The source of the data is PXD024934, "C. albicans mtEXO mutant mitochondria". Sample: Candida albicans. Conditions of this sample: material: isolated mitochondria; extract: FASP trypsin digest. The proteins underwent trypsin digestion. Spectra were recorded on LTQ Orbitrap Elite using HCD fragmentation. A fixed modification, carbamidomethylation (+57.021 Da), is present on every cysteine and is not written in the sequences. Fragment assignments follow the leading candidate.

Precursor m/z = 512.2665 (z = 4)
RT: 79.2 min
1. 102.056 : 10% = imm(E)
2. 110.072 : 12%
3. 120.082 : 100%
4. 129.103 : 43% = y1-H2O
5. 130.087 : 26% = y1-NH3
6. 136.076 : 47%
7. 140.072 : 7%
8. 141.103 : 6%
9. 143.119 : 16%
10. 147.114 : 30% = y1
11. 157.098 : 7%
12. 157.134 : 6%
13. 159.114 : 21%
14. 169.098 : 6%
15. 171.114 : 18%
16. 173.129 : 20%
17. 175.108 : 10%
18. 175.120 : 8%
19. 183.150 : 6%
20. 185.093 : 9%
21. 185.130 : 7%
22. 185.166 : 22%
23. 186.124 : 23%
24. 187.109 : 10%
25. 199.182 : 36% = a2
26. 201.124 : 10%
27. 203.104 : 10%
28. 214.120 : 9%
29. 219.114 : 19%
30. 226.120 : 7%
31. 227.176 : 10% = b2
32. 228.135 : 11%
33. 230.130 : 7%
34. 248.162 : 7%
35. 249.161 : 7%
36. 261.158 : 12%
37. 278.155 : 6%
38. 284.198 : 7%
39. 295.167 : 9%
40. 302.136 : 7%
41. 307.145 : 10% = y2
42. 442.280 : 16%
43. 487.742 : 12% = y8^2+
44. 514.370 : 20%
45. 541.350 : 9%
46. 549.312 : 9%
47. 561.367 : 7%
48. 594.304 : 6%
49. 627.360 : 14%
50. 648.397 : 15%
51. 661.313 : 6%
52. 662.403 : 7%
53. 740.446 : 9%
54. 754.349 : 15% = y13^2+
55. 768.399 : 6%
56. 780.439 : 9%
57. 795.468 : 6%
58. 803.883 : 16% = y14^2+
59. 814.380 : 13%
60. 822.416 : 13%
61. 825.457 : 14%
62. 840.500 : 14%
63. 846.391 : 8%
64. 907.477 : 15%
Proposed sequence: IINVVGEPIDDRGPIECK, carrying a sodium ion in place of a proton (+21.982 Da) at an undetermined site
How sure: tentative, 40%
Neutral mass: 2045.037 Da